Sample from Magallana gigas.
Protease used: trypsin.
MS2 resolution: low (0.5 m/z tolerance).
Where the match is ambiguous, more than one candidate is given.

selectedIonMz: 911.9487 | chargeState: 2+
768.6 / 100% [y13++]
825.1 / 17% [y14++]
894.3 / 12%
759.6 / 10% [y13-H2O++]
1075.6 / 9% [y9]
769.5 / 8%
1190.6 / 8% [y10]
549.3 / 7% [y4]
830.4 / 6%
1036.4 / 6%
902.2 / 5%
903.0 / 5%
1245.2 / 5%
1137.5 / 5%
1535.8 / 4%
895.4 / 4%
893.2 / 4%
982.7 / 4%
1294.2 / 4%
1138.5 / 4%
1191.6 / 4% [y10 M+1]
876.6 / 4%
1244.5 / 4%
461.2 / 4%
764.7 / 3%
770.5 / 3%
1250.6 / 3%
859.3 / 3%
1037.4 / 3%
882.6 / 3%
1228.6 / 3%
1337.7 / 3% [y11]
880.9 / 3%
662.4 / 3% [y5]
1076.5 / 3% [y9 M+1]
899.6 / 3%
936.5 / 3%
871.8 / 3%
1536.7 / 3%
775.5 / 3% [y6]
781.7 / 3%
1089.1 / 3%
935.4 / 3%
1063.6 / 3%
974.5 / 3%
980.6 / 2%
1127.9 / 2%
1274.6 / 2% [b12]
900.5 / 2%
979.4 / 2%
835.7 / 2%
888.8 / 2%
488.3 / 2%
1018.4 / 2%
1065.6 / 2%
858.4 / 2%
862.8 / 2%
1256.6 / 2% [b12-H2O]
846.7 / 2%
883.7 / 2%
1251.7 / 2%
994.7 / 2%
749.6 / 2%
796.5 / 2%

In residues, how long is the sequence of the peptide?
The peptide has 16 residues.

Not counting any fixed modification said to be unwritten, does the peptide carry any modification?
Yes: carbamidomethylation on C14.

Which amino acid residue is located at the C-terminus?
Lysine [K].

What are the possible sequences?
SSLPTFDGNELIEC[Carbamidomethyl]IK
ID confidence: 0.99

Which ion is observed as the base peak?
What appears at m/z 768.6 is y13++, namely the last 13 residues (PTFDGNELIECIK), charge 2+.